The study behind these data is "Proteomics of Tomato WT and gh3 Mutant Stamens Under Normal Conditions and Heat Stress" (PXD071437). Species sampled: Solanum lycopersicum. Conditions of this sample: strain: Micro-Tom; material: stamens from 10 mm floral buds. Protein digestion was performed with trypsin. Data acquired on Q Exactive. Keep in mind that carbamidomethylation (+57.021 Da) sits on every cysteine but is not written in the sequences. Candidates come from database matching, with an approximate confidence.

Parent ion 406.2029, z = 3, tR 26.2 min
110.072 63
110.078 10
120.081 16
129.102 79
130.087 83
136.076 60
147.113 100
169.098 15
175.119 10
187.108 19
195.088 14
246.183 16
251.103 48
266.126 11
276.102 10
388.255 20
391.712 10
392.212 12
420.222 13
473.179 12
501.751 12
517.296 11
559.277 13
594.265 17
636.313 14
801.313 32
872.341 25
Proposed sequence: VDYGHQEAAVK - high, 99%
Molecular formula: C53H81N15O18
Monoisotopic mass: 1215.5884 Da
Intensity explained: 72%
Bonds covered: 8 of 10
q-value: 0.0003
Species: Solanum lycopersicum
Neutral mass: 1215.587 Da
Marked peaks: 110.07 [imm. H], 129.10 [y1-H2O], 130.09 [y1-NH3], 136.08 [imm. Y], 147.11 [y1], 187.11 [a2], 195.09 [internal-GH], 246.18 [y2], 266.13 [internal-HQ], 388.26 [y4], 391.71 [y7^2], 420.22 [y8^2], 473.18 [internal-DYGH], 501.75 [y9^2], 517.30 [y5], 559.28 [y10^2]